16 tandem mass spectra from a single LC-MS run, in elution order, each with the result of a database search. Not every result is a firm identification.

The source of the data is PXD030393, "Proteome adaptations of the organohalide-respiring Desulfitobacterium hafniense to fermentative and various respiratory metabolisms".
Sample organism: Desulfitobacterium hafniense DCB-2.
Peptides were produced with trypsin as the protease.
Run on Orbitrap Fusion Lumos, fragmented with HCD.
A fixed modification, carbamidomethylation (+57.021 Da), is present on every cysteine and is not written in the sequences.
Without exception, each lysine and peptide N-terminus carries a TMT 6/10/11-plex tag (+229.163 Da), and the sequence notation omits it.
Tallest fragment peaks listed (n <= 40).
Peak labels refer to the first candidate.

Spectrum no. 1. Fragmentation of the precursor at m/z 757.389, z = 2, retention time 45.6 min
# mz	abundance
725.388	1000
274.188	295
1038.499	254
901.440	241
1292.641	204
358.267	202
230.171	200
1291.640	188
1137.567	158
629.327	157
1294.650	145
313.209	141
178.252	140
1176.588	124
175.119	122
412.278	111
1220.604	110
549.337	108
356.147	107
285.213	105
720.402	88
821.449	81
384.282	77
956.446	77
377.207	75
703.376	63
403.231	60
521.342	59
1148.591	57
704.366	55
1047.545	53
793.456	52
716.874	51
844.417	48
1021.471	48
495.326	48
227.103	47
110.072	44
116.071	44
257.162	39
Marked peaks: 175.119 [y1 +R], 274.188 [y2 +V], 403.231 [y3 +E], 629.327 [y5 +PE], 844.417 [y7 +NT], 901.440 [y8 +G], 1038.499 [y9 +H], 1137.567 [y10 +V], 377.207 [b1 +M(ox)], 257.162 [y2-17], 1021.471 [y9-17], 412.278 [b2-64], 549.337 [b3-64], 720.402 [b5-64], 821.449 [b6-64], 1047.545 [b8-64], 1176.588 [b9-64], 725.388 [precursor-64(2+)], 356.147 [int PEE], 110.072 [imm H], 230.171 [tag ion]
Possible peptides:
1) M(ox)VHGNTPEEVR | high
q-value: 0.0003
Taxon: Desulfitobacterium hafniense
Measured neutral mass: 1512.763 Da

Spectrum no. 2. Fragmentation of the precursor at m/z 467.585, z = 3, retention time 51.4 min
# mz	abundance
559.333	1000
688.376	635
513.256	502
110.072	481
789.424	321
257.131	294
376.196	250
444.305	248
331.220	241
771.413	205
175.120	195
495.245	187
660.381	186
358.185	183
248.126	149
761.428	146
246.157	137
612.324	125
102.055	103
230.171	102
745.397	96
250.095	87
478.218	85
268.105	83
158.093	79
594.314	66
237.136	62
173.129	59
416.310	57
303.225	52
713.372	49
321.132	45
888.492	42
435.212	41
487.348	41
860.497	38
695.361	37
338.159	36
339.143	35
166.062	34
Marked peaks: 175.120 [y1 +R], 246.157 [y2 +A], 513.256 [y4 +H(ox)N], 257.131 [y4(2+)], 612.324 [y5 +V], 713.372 [y6 +T], 331.220 [b1 +T], 444.305 [b2 +I], 559.333 [b3 +D], 688.376 [b4 +E], 789.424 [b5 +T], 888.492 [b6 +V], 158.093 [y1-17], 495.245 [y4-18], 695.361 [y6-18], 771.413 [b5-18], 303.225 [a1], 416.310 [a2], 660.381 [a4], 761.428 [a5], 860.497 [a6], 268.105 [int H(ox)N], 339.143 [int H(ox)NA], 102.055 [imm E], 110.072 [imm H], 230.171 [tag ion]
Possible peptides:
1) TIDETVH(ox)NAR | very low
Measured neutral mass: 1399.733 Da

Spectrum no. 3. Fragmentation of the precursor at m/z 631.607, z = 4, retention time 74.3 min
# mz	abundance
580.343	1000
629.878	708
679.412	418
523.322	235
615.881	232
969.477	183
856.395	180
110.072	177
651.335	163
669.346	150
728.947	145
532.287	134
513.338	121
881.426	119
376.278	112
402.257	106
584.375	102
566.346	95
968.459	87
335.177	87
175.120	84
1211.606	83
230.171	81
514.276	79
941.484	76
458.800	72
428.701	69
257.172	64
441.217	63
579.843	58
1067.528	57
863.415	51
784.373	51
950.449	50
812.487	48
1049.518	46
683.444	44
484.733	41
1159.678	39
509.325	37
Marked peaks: -
Possible peptides: unassigned
Measured neutral mass: 2522.399 Da

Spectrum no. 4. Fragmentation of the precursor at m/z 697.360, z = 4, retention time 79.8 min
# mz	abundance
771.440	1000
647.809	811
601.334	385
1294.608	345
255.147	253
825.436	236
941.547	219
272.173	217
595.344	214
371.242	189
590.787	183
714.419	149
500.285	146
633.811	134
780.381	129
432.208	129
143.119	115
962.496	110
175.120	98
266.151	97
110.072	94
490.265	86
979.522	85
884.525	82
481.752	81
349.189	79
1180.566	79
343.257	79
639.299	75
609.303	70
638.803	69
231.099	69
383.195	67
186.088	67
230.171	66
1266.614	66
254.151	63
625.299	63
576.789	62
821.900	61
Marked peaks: 175.120 [y1 +R], 272.173 [y2 +P], 371.242 [y3 +V], 500.285 [y4 +E], 601.334 [y5 +T], 714.419 [y6 +L], 771.440 [y7 +G], 884.525 [y8 +I], 941.547 [y9 +G], 343.257 [b1 +I], 595.344 [b3 +HD], 825.436 [b5 +TE], 962.496 [b6 +H], 481.752 [b6(2+)], 1180.566 [b7 +W(diox)], 590.787 [b7(2+)], 1294.608 [b8 +N], 647.809 [b8(2+)], 432.208 [b8(3+)], 780.381 [b11(2+) +PPA], 255.147 [y2-17], 638.803 [b8-18(2+)], 639.299 [b8-17(2+)], 821.900 [b12-18(2+)], 1266.614 [a8], 186.088 [int GQ], 231.099 [int TE], 266.151 [int PPA], 110.072 [imm H], 230.171 [tag ion]
Possible peptides:
1) IHDTEHW(diox)NPPATGQGIGLTEVPR | fairly high
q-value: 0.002
Taxon: Desulfitobacterium hafniense
Measured neutral mass: 2785.411 Da

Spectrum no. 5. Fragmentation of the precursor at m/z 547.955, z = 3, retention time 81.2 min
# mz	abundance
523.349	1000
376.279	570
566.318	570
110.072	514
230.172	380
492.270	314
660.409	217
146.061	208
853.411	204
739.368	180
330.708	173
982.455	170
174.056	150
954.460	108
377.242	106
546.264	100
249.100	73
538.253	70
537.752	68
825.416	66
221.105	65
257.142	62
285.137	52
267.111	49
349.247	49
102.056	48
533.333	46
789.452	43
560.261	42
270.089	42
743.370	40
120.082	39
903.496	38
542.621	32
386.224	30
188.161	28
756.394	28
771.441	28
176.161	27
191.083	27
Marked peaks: 376.279 [y1 +K], 523.349 [y2 +F], 660.409 [y3 +H], 330.708 [y3(2+)], 789.452 [y4 +E], 903.496 [y5 +N], 377.242 [b1 +F], 492.270 [b2 +D], 739.368 [b4 +GW(kyn)], 853.411 [b5 +N], 982.455 [b6 +E], 560.261 [b7(2+) +H], 771.441 [y4-18], 386.224 [y4-18(2+)], 349.247 [a1], 825.416 [a5], 954.460 [a6], 249.100 [int EH-18], 257.142 [int HF-28], 267.111 [int EH], 285.137 [int HF], 102.056 [imm E], 110.072 [imm H], 120.082 [imm F], 230.172 [tag ion]
Possible peptides:
1) FDGW(kyn)NEHFK | fairly high
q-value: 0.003
Taxon: Desulfitobacterium hafniense
Measured neutral mass: 1640.843 Da

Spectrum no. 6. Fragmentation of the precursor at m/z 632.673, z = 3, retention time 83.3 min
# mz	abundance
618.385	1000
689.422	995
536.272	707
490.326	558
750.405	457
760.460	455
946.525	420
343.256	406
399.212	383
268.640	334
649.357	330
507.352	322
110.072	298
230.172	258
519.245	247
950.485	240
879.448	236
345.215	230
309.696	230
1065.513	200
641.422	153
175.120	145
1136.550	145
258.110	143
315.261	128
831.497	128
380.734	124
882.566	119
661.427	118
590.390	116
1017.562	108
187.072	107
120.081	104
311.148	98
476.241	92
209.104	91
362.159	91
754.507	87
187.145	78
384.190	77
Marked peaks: 175.120 [y1 +R], 399.212 [y3 +AH(ox)], 536.272 [y4 +H], 268.640 [y4(2+)], 649.357 [y5 +L], 750.405 [y6 +T], 879.448 [y7 +E], 950.485 [y8 +A], 1065.513 [y9 +D], 1136.550 [y10 +A], 343.256 [b1 +L], 490.326 [b2 +F], 618.385 [b3 +Q], 689.422 [b4 +A], 760.460 [b5 +A], 831.497 [b6 +A], 946.525 [b7 +D], 1017.562 [b8 +A], 311.148 [y2-17], 519.245 [y4-17], 315.261 [a1], 590.390 [a3], 661.427 [a4], 187.072 [int AD], 209.104 [int HA], 258.110 [int AAD], 362.159 [int HAH(ox)], 110.072 [imm H], 120.081 [imm F], 230.172 [tag ion]
Possible peptides:
1) LFQAAADAETLHAH(ox)R | medium
Measured neutral mass: 1894.997 Da

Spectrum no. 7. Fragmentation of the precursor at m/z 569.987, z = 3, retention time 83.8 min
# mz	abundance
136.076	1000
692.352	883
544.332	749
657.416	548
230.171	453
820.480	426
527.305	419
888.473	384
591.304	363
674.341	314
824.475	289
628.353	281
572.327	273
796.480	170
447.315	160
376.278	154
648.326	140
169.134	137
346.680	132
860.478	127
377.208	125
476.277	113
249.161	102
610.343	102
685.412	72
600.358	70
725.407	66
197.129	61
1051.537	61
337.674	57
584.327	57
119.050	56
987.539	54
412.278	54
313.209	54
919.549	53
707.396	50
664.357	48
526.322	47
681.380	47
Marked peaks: 376.278 [y1 +K], 447.315 [y2 +A], 544.332 [y3 +N(-nh3)], 657.416 [y4 +L], 820.480 [y5 +Y], 919.549 [y6 +V], 377.208 [b1 +M(ox)], 476.277 [b2 +V], 591.304 [b3 +D], 692.352 [b4 +T], 888.473 [b6 +PV], 1051.537 [b7 +Y], 526.322 [y3-18], 527.305 [y3-17], 412.278 [b2-64], 628.353 [b4-64], 674.341 [b4-18], 725.407 [b5-64], 824.475 [b6-64], 987.539 [b7-64], 664.357 [a4], 860.478 [a6], 169.134 [int PV-28], 197.129 [int PV], 136.076 [imm Y], 230.171 [tag ion]
Possible peptides:
1) M(ox)VDTPVYLN(-nh3)AK | medium
Measured neutral mass: 1706.939 Da

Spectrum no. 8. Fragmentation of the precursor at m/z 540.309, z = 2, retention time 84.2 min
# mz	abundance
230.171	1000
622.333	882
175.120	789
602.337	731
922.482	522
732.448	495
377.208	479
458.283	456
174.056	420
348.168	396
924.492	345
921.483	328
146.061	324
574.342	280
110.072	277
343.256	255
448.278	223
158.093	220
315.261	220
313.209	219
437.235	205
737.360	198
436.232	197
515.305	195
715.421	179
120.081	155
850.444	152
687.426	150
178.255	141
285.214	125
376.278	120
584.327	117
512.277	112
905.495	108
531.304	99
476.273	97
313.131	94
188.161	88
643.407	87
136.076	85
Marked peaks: 175.120 [y1 +R], 622.333 [y5], 737.360 [y6 +D], 343.256 [b1 +L], 458.283 [b2 +D], 515.305 [b3 +G], 602.337 [b4 +S], 715.421 [b5 +L], 905.495 [b6 +W(kyn)], 158.093 [y1-17], 348.168 [y2-17], 584.327 [b4-18], 315.261 [a1], 574.342 [a4], 687.426 [a5], 531.304 [precursor-18(2+)], 230.171 [tag ion]
Possible peptides:
1) LDGSLW(kyn)R | fairly high
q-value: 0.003
Taxon: Desulfitobacterium hafniense
Measured neutral mass: 1078.603 Da

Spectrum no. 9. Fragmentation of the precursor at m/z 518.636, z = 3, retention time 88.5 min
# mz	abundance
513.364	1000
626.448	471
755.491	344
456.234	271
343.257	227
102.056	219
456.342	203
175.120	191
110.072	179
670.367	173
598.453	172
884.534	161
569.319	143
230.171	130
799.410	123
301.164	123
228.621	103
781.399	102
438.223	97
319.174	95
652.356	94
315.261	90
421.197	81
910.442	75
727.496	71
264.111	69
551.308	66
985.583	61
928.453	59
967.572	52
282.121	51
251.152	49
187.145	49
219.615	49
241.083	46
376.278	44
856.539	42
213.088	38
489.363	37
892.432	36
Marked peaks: 175.120 [y1 +R], 456.234 [y3 +H(ox)Q], 228.621 [y3(2+)], 569.319 [y4 +L], 670.367 [y5 +T], 799.410 [y6 +E], 928.453 [y7 +E], 343.257 [b1 +L], 456.342 [b2 +L], 513.364 [b3 +G], 626.448 [b4 +L], 755.491 [b5 +E], 884.534 [b6 +E], 985.583 [b7 +T], 438.223 [y3-18], 551.308 [y4-18], 652.356 [y5-18], 781.399 [y6-18], 910.442 [y7-18], 967.572 [b7-18], 315.261 [a1], 598.453 [a4], 727.496 [a5], 856.539 [a6], 282.121 [int H(ox)Q], 102.056 [imm E], 110.072 [imm H], 230.171 [tag ion]
Possible peptides:
1) LLGLEETLH(ox)QR | low
Measured neutral mass: 1552.886 Da

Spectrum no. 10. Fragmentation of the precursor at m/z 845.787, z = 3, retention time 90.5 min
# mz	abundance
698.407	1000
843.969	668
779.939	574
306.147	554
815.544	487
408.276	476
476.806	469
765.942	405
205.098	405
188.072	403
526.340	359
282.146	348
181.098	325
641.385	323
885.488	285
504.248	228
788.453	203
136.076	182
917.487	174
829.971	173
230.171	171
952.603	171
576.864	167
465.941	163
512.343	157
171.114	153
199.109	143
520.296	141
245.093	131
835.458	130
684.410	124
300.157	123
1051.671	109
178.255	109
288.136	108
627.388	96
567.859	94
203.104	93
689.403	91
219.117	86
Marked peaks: 205.098 [y1 +W], 306.147 [y2 +T], 504.248 [y4 +PT], 815.544 [b3 +IKD], 408.276 [b3(2+)], 952.603 [b4 +H], 476.806 [b4(2+)], 1051.671 [b5 +V], 526.340 [b5(2+)], 576.864 [b6(2+) +T], 641.385 [b7(2+) +E], 698.407 [b8(2+) +N], 779.939 [b9(2+) +Y], 843.969 [b10(2+) +Q], 917.487 [b11(2+) +M(ox)], 288.136 [y2-18], 567.859 [b6-18(2+)], 689.403 [b8-18(2+)], 835.458 [b10-17(2+)], 171.114 [int PT-28], 181.098 [int PT-18], 199.109 [int PT], 203.104 [int TT], 282.146 [int PTT-18], 300.157 [int PTT], 136.076 [imm Y], 230.171 [tag ion]
Possible peptides:
1) IKDHVTENYQM(ox)VVPTTW | high
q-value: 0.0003
Taxon: Desulfitobacterium hafniense
Measured neutral mass: 2534.339 Da

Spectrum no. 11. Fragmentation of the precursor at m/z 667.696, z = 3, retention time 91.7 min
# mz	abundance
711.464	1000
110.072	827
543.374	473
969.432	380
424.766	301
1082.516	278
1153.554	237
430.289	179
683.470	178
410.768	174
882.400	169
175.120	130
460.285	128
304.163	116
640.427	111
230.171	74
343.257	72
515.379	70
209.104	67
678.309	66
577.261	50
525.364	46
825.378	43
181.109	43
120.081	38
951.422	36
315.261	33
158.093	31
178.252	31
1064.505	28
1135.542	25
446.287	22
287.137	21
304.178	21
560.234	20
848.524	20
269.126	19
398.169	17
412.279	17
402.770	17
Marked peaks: 175.120 [y1 +R], 304.163 [y2 +E], 577.261 [y5 +GSE], 678.309 [y6 +T], 825.378 [y7 +F], 882.400 [y8 +G], 969.432 [y9 +S], 1082.516 [y10 +L], 1153.554 [y11 +A], 343.257 [b1 +L], 430.289 [b2 +S], 543.374 [b3 +L], 640.427 [b4 +P], 711.464 [b5 +A], 848.524 [b6 +H], 424.766 [b6(2+)], 460.285 [b7(2+) +A], 158.093 [y1-17], 287.137 [y2-17], 560.234 [y5-17], 951.422 [y9-18], 1064.505 [y10-18], 1135.542 [y11-18], 412.279 [b2-18], 525.364 [b3-18], 315.261 [a1], 515.379 [a3], 683.470 [a5], 181.109 [int AH-28], 209.104 [int AH], 110.072 [imm H], 120.081 [imm F], 230.171 [tag ion]
Possible peptides:
1) LSLPAHALSGFTGSEER | high
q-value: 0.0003
Taxon: Desulfitobacterium hafniense
Measured neutral mass: 2000.066 Da

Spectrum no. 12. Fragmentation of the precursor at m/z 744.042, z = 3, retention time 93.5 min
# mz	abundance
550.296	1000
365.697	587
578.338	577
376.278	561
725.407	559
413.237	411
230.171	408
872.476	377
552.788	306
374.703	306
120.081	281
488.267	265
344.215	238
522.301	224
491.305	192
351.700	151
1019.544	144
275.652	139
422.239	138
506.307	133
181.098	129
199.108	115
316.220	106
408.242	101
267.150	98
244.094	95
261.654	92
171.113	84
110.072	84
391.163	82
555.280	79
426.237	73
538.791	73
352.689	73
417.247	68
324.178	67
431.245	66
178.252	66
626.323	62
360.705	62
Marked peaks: 376.278 [y1 +K], 491.305 [y2 +D], 578.338 [y3 +S], 725.407 [y4 +F], 872.476 [y5 +F], 1019.544 [y6 +F], 344.215 [b1 +N], 316.220 [a1], 391.163 [int NEF], 426.237 [int PTIN], 555.280 [int PTINE], 110.072 [imm H], 120.081 [imm F], 230.171 [tag ion]
Possible peptides:
1) NCH(ox)PTINEFFFSDK | low
2) NCHP(ox)TINEFFFSDK | very low
Measured neutral mass: 2229.104 Da

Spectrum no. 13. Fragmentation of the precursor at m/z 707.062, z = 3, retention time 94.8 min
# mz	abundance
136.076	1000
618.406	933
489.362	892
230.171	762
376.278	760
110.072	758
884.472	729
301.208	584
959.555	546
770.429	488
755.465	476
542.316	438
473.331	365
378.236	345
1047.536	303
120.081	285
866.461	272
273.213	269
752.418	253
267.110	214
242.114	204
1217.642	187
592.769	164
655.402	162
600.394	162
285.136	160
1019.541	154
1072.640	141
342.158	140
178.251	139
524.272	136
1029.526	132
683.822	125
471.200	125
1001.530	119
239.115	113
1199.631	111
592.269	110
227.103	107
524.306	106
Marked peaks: 376.278 [y1 +K], 489.362 [y2 +I], 618.406 [y3 +E], 755.465 [y4 +H], 378.236 [y4(2+)], 959.555 [y6 +GF], 1072.640 [y7 +L], 301.208 [b1 +A], 542.316 [b3 +P(ox)Q], 655.402 [b4 +I], 770.429 [b5 +D], 884.472 [b6 +N], 1047.536 [b7 +Y], 1217.642 [b9 +LG], 600.394 [y3-18], 524.306 [b3-18], 752.418 [b5-18], 866.461 [b6-18], 1029.526 [b7-18], 1199.631 [b9-18], 273.213 [a1], 1019.541 [a7], 239.115 [int HE-28], 242.114 [int P(ox)Q], 267.110 [int HE], 285.136 [int FH], 342.158 [int GFH], 471.200 [int GFHE], 110.072 [imm H], 120.081 [imm F], 136.076 [imm Y], 230.171 [tag ion]
Possible peptides:
1) AP(ox)QIDNYLGFHEIK | medium
Measured neutral mass: 2118.164 Da

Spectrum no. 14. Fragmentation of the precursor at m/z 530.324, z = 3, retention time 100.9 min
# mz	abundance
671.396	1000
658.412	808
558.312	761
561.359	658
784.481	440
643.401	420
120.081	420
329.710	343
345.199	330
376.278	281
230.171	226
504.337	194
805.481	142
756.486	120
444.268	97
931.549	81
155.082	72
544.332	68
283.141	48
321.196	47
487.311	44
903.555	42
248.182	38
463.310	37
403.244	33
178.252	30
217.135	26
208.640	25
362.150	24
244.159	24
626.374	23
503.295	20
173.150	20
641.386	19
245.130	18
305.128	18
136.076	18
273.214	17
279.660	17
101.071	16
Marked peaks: 376.278 [y1 +K], 504.337 [y2 +Q], 561.359 [y3 +G], 658.412 [y4 +P], 329.710 [y4(2+)], 805.481 [y5 +F], 403.244 [y5(2+)], 345.199 [b1 +N(deam)], 444.268 [b2 +V], 558.312 [b3 +N], 671.396 [b4 +L], 784.481 [b5 +I], 931.549 [b6 +F], 487.311 [y2-17], 244.159 [y2-17(2+)], 544.332 [y3-17], 641.386 [y4-17], 321.196 [y4-17(2+)], 643.401 [a4], 756.486 [a5], 903.555 [a6], 155.082 [int PG], 217.135 [int FP-28], 245.130 [int FP], 283.141 [int PGQ], 101.071 [imm Q], 120.081 [imm F], 230.171 [tag ion]
Possible peptides:
1) N(deam)VNLIFPGQK | high
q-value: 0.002
Taxon: Desulfitobacterium hafniense
Measured neutral mass: 1587.950 Da

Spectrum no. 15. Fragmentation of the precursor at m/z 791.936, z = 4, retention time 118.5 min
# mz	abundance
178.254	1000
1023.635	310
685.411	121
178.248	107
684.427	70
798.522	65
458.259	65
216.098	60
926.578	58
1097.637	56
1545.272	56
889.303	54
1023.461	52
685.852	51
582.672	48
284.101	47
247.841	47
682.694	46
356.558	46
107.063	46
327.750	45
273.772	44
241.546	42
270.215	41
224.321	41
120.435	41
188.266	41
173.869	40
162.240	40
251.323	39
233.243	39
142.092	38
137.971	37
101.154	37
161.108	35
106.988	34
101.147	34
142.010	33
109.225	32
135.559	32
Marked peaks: 798.522 [y7], 926.578 [y8 +Q], 1023.635 [y9 +P], 458.259 [b2 +NN], 684.427 [b4 +IL]
Possible peptides:
1) NNILSQAAQAM(ox)LAQAN(deam)QQPQGVLQLLR | very low
2) NNILSQAAQ(deam)AM(ox)LAQANQQPQGVLQLLR | very low
3) NNILSQAAQAM(ox)LAQ(deam)ANQQPQGVLQLLR | very low
4) NNILSQAAQAM(ox)LAQANQ(deam)QPQGVLQLLR | very low
Measured neutral mass: 3163.715 Da

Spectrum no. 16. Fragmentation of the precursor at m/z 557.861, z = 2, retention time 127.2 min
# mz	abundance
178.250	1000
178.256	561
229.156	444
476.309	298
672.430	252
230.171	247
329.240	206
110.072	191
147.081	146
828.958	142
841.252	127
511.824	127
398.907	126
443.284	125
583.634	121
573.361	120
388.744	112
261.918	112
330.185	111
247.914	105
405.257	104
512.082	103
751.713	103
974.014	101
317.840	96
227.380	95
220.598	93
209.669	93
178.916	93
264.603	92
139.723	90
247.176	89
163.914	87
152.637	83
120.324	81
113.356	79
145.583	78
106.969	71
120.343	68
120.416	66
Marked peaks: 229.156 [y2 +PL], 443.284 [y4 +LT], 329.240 [b1 +V], 476.309 [b2 +F], 573.361 [b3 +P], 672.430 [b4 +V], 230.171 [tag ion]
Possible peptides:
1) VFPVLTPL | high
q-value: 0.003
Taxon: Desulfitobacterium hafniense
Measured neutral mass: 1113.707 Da